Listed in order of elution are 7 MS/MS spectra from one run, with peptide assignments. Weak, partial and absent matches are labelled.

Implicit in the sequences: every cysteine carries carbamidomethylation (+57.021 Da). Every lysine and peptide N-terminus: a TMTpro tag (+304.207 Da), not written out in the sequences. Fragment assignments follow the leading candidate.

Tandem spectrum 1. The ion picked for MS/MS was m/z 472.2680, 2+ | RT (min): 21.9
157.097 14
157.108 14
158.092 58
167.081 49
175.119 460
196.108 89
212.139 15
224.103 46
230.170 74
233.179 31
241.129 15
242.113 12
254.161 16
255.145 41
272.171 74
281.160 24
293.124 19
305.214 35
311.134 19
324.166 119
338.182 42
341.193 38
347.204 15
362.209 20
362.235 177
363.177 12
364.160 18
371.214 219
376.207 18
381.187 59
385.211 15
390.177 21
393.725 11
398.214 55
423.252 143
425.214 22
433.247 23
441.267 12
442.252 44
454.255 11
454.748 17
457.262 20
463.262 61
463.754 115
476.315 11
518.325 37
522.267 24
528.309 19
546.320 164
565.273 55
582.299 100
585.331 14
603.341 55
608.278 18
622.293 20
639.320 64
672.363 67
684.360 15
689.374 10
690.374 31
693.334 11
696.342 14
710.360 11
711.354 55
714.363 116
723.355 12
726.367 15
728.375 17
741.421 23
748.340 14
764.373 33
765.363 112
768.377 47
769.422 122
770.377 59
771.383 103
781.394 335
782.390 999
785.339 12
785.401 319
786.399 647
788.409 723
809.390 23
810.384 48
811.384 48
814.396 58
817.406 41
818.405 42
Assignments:
- y1-H2O+, 157.108
- y1-NH3+, 158.092
- y1+, 175.119
- internal GS(-18.01)P, 224.103
- internal PSG, 242.113
- y2-H2O+, 254.161
- y2-NH3+, 255.145
- y2+, 272.171
- cleaved tag, 305.214
- internal PSGS(-18.01), 311.134
- y3-NH3+, 324.166
- y3+, 341.193
- b1+, 362.235
- y4-NH3+, 381.187
- y4+, 398.214
- p-H2O++, 463.262
- p-NH3++, 463.754
- a3+, 518.325
- b3-H2O+, 528.309
- b3+, 546.320
- y6-NH3+, 565.273
- y6+, 582.299
- b4-H2O+, 585.331
- b4+, 603.341
- b5+, 672.363
- a6+, 741.421
- b6+, 769.422
Call: GPSGS(-18.01)PR
Conf.: very likely, 90%
Competing matches: none
Theoretical neutral mass: 942.5208 Da
Share of listed intensity explained: 29%
Bond coverage: 5 of 6
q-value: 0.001
Organism: Homo sapiens

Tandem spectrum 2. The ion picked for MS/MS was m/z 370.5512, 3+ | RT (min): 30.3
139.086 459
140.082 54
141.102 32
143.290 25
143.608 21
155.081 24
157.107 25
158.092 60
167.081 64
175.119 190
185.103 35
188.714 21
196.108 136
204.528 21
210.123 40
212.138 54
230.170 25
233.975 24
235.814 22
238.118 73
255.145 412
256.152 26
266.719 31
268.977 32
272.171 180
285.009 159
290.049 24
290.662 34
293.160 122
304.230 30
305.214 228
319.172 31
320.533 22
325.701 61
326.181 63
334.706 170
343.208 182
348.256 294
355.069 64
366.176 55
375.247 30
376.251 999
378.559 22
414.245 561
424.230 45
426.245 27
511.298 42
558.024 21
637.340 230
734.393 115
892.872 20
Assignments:
- internal S(-18.01)P-CO, 139.086
- internal PG, 155.081
- y1-H2O+, 157.107
- y1-NH3+, 158.092
- internal S(-18.01)P, 167.081
- y1+, 175.119
- internal S(-18.01)PA, 238.118
- y2-NH3+, 255.145
- y5++, 256.152
- y2+, 272.171
- y6++, 290.662
- cleaved tag, 305.214
- y7++, 319.172
- y3-NH3+, 326.181
- y3+, 343.208
- a1+, 348.256
- b1+, 376.251
- y4+, 414.245
- y5+, 511.298
- y7+, 637.340
- y8+, 734.393
Call: APGS(-18.01)PAAPR
Conf.: very likely, 90%
Competing matches: none
Theoretical neutral mass: 1108.6314 Da
Share of listed intensity explained: 75%
Bond coverage: 8 of 8
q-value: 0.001
Organism: Homo sapiens

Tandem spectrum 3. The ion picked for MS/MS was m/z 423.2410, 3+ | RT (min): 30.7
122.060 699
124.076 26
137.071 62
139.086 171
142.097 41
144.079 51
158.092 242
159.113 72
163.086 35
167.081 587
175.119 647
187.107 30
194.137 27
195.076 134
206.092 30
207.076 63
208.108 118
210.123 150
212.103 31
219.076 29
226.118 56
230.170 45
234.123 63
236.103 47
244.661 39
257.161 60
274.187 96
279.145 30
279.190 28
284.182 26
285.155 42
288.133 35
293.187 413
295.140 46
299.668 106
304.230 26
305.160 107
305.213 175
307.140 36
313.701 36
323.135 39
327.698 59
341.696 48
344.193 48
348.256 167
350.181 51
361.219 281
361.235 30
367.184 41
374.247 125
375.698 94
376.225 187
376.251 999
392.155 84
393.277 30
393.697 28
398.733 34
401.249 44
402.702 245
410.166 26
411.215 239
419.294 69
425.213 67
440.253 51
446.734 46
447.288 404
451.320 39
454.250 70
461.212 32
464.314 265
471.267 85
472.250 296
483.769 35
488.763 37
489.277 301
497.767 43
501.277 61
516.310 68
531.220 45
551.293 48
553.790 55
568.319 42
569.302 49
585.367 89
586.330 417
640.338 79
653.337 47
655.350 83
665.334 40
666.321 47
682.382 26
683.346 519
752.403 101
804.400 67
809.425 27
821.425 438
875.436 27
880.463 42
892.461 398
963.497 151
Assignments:
- y1-NH3+, 158.092
- y1+, 175.119
- cleaved tag, 305.213
- a1+, 348.256
- b1+, 376.251
- y7-NH3++, 402.702
- y7++, 411.215
- a2+, 419.294
- y8++, 446.734
- b2+, 447.288
- y4+, 516.310
- b5+, 752.403
- y7-NH3+, 804.400
- y7+, 821.425
- y8-NH3+, 875.436
- y8+, 892.461
Call: AAHE(-18.01)GLIDR
Conf.: likely, 80%
Competing matches: none

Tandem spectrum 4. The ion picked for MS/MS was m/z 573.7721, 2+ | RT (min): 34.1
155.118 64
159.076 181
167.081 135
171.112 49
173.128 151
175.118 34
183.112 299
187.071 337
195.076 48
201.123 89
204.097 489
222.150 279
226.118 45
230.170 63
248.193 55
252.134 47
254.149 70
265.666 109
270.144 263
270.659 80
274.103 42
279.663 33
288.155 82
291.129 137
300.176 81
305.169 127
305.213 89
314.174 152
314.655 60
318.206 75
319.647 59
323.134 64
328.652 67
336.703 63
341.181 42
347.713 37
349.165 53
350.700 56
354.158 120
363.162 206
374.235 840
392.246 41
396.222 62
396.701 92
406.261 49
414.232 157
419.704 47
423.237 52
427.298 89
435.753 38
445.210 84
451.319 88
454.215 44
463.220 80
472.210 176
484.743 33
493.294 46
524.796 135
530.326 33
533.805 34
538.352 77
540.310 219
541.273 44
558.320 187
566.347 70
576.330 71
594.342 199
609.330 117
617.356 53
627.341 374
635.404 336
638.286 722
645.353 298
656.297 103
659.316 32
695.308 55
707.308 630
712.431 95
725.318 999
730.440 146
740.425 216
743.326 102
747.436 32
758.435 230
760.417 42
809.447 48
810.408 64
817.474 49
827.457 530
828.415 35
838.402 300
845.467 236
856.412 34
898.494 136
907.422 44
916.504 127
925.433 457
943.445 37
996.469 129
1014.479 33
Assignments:
- y2-NH3+, 187.071
- y2+, 204.097
- internal SSL-H2O, 270.144
- y3-NH3+, 274.103
- internal SSL, 288.155
- y3+, 291.129
- cleaved tag, 305.213
- b1+, 472.210
- a2+, 541.273
- b3-H3PO4+, 558.320
- b3-H2O+, 638.286
- b4-H3PO4+, 645.353
- b3+, 656.297
- b4-H2O+, 725.318
- b4+, 743.326
- b5-H3PO4+, 758.435
- a5+, 828.415
- b5-H2O+, 838.402
- b6-H3PO4+, 845.467
- b5+, 856.412
- b7-H3PO4+, 916.504
- b6-H2O+, 925.433
- b6+, 943.445
- b7-H2O+, 996.469
- b7+, 1014.479
Call: S(+79.97)PSSLSAN
Conf.: near certain, 98%
Competing matches: none
Theoretical neutral mass: 1145.5290 Da
Share of listed intensity explained: 39%
Bond coverage: 6 of 7
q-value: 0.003

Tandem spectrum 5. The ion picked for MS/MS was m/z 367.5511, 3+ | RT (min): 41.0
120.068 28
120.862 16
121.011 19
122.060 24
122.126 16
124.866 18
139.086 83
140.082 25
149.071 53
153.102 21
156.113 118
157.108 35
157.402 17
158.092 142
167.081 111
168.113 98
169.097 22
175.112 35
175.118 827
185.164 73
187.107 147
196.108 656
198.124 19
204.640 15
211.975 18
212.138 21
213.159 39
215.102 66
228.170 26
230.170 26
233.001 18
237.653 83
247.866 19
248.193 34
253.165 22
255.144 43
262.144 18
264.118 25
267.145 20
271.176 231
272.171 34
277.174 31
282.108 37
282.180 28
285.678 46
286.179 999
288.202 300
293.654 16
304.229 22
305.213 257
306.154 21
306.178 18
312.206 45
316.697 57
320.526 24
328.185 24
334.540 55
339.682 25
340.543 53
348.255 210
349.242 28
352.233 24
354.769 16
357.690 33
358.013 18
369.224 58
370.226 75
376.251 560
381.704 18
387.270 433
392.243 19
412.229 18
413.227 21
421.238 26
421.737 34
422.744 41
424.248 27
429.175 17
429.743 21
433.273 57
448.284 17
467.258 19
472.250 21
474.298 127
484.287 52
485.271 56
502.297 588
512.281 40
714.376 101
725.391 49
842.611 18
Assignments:
- internal S(-18.01)P-CO, 139.086
- internal S(-18.01)P-H2O, 149.071
- y1-H2O+, 157.108
- y1-NH3+, 158.092
- internal S(-18.01)P, 167.081
- y1+, 175.118
- internal VL-CO, 185.164
- internal DV-CO, 187.107
- internal VL, 213.159
- internal DV, 215.102
- y2-NH3+, 271.176
- internal S(-18.01)PD, 282.108
- y2+, 288.202
- cleaved tag, 305.213
- internal DVL, 328.185
- a1+, 348.255
- b1+, 376.251
- y3+, 387.270
- b2+, 433.273
- a3+, 474.298
- b3-H2O+, 484.287
- y4-NH3+, 485.271
- b3+, 502.297
- b5+, 714.376
- y7+, 725.391
Call: AGS(-18.01)PDVLR
Conf.: very likely, 85%
Competing matches: none
Theoretical neutral mass: 1099.6310 Da
Share of listed intensity explained: 56%
Bond coverage: 6 of 7
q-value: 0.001
Organism: Homo sapiens

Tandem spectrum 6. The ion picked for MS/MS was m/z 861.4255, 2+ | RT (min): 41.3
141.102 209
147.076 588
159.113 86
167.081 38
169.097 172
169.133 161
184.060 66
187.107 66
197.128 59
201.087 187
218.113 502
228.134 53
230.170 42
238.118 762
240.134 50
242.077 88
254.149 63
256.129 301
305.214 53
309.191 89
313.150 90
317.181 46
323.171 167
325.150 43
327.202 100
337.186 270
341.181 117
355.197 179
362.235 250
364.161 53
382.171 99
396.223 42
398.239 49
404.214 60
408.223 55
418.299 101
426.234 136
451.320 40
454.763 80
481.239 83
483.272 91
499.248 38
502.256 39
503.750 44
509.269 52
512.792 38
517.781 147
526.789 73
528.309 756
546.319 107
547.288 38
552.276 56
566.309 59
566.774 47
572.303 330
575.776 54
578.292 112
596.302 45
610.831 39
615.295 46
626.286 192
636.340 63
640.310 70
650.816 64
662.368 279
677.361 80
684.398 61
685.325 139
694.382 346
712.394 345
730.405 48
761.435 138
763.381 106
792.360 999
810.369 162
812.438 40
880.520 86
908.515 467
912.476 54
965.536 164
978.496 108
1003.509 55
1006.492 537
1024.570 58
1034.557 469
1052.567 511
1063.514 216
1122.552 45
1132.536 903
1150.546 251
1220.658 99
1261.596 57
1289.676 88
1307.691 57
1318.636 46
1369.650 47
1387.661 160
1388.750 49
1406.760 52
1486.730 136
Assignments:
- internal PA-CO, 141.102
- y1+, 147.076
- internal SV-CO, 159.113
- internal PA, 169.097
- internal PV-CO, 169.133
- internal SV, 187.107
- internal PV, 197.128
- y2-NH3+, 201.087
- y2+, 218.113
- internal SPA-H2O, 238.118
- internal PVG, 254.149
- internal SPA, 256.129
- cleaved tag, 305.214
- internal GSPA, 313.150
- y3+, 317.181
- internal SPVG, 341.181
- internal PASV, 355.197
- b1+, 362.235
- y4+, 404.214
- internal PASVA, 426.234
- internal PVGSPA, 509.269
- b3-H3PO4+, 528.309
- y6+, 572.303
- b3+, 626.286
- b5-H3PO4+, 712.394
- b5-H2O+, 792.360
- b5+, 810.369
- p-H3PO4++, 812.438
- b7-H3PO4+, 908.515
- y10+, 912.476
- b8-H3PO4+, 965.536
- a7+, 978.496
- b7+, 1006.492
- b9-H3PO4+, 1052.567
- b8+, 1063.514
- a9+, 1122.552
- b9-H2O+, 1132.536
- b9+, 1150.546
- b11-H3PO4+, 1220.658
- b12-H3PO4+, 1307.691
- b11+, 1318.636
- b12-H2O+, 1387.661
- b13-H3PO4+, 1406.760
- b13-H2O+, 1486.730
Call: GPS(+79.97)PSPVGSPASVAQ
Conf.: near certain, 98%
Competing matches: none
Theoretical neutral mass: 1720.8358 Da
Share of listed intensity explained: 68%
Bond coverage: 10 of 14
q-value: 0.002
Organism: Homo sapiens

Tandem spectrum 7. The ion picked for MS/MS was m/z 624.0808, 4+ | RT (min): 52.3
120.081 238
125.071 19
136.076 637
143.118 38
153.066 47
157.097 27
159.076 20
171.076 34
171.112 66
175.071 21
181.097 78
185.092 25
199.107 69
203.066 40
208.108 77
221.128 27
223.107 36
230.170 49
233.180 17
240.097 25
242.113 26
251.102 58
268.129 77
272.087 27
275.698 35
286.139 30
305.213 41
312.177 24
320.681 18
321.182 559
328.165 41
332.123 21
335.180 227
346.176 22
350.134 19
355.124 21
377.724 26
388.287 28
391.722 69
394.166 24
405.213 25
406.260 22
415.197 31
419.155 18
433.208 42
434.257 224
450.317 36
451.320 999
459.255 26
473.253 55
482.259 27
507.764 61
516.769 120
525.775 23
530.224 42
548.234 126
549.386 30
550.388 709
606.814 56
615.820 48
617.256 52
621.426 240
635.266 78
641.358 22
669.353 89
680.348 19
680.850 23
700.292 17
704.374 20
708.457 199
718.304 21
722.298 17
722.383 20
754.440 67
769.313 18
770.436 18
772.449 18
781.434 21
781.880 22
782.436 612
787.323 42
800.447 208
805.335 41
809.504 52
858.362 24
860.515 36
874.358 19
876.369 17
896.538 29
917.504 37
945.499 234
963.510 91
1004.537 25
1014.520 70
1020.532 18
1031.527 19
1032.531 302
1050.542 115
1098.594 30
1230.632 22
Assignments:
- F immonium, 120.081
- Y immonium, 136.076
- internal AV-CO, 143.118
- internal SP-CO, 157.097
- internal SA, 159.076
- internal AV, 171.112
- internal SD-CO, 175.071
- internal PT-H2O, 181.097
- internal SP, 185.092
- internal PT, 199.107
- internal SD, 203.066
- internal YS-CO, 223.107
- internal YS, 251.102
- internal SPT-H2O, 268.129
- y2++, 275.698
- internal SPT, 286.139
- cleaved tag, 305.213
- internal PTF-H2O, 328.165
- internal FSD-H2O, 332.123
- internal PTF, 346.176
- internal FSD, 350.134
- a1+, 406.260
- internal SPTF, 433.208
- b1+, 434.257
- y1+, 451.320
- internal PTFSD, 548.234
- y2+, 550.388
- y3+, 621.426
- internal PTFSDS, 635.266
- b4-H2O+, 669.353
- y4+, 708.457
- y11++, 722.383
- a5+, 772.449
- b5-H2O+, 782.436
- b5+, 800.447
- y5+, 809.504
- y6+, 896.538
- b6-H2O+, 945.499
- b6+, 963.510
- b7-H2O+, 1032.531
- b7+, 1050.542
- y8+, 1098.594
- b9-H2O+, 1230.632
Call: ES(-18.01)SPLYSPTFSDSTSAVK
Conf.: toss-up, 45%
Competing matches: ESS(-18.01)PLYSPTFSDSTSAVK - toss-up, 45%
The fragments leave the site open.
Organism: Homo sapiens

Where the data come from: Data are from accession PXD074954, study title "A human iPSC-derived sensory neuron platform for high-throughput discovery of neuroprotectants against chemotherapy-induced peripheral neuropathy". The sample analysed here came from Homo sapiens. Recorded for this sample: run type: fraction series; extract: Fe-NTA phosphopeptide enrichment; fraction: 8. Digestion protease: trypsin. Recorded with HCD fragmentation (instrument: Orbitrap Ascend).